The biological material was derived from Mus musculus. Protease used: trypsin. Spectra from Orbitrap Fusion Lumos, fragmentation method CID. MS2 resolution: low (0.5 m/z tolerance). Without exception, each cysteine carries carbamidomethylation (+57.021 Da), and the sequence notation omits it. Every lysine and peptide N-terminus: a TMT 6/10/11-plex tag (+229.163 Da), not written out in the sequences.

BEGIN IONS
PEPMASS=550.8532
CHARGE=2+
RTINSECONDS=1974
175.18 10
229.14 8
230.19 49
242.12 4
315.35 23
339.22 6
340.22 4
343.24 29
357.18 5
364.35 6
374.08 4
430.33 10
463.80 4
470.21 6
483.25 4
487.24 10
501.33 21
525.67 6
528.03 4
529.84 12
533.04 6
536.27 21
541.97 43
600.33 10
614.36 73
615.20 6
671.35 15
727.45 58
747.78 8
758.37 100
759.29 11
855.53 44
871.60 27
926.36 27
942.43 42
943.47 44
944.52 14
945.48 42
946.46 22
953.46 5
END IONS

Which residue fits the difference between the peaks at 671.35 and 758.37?
Spacing 87.02 -> serine (S), residue mass 87.03.

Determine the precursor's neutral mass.
Neutral mass: 1099.692 Da; formula: (m/z − 1.00728) × 2.

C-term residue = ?
Arginine (R)

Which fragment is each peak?
175.18  y1
229.14  y2-NH3
315.35  a1
343.24  b1
357.18  y3-NH3
374.08  y3
430.33  b2
470.21  y4-NH3
483.25  b3-H2O
487.24  y4
501.33  b3
541.97  prec-H2O^2
600.33  y5
614.36  b4
615.20  b4+i
671.35  y6
727.45  b5
758.37  y7
759.29  y7+i
855.53  b6

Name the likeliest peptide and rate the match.
1. ISALLQAR [99%]